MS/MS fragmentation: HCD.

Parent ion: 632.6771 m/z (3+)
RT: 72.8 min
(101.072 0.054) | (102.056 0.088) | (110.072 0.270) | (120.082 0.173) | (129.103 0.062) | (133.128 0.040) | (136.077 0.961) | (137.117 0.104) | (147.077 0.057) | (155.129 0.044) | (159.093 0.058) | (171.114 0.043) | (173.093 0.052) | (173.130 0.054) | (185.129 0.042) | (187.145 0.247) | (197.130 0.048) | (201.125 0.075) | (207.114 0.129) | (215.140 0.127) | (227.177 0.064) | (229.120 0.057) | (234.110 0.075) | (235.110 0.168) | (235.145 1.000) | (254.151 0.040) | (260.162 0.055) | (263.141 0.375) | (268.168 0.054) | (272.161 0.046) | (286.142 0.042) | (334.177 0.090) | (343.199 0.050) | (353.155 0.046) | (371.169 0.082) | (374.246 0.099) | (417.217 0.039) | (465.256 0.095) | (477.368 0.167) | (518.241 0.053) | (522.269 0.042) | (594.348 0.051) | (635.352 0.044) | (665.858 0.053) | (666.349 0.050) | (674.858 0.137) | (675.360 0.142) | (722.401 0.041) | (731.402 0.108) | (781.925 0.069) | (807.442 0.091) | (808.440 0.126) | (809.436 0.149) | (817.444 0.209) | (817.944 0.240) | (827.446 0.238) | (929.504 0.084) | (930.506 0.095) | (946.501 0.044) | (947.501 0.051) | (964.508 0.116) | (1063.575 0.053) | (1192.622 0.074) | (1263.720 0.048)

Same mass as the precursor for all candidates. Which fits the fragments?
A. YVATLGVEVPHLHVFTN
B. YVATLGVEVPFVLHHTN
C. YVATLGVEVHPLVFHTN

Answer: C
Matched b and y ions stand at 10 for A, 11 for B and 13 for C.

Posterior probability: 0.99
Ions assigned:
y2: 234.110
y3: 371.169
y4: 518.241
y7: 827.446
y8: 964.508
y9: 1063.575
y10: 1192.622
y12++: 674.858
y13++: 731.402
y14++: 781.925
y15++: 817.444
b2: 263.141
b3: 334.177
y7-H2O: 809.436
y8-H2O: 946.501
y12-H2O++: 665.858
y12-NH3++: 666.349
y13-H2O++: 722.401
y15-H2O++: 808.440
b4-H2O: 417.217
a2: 235.145
VA internal: 171.114
AT internal: 173.093
TL-CO internal: 187.145
TL-H2O internal: 197.130
VE-CO internal: 201.125
TL internal: 215.140
VE internal: 229.120
VAT-H2O internal: 254.151
VAT internal: 272.161
GVE internal: 286.142
ATLG internal: 343.199
PLVFH internal: 594.348
immonium E: 102.056
immonium H: 110.072
immonium F: 120.082
immonium Y: 136.077
y12++ M+1: 675.360
y15++ M+1: 817.944
y8-H2O M+1: 947.501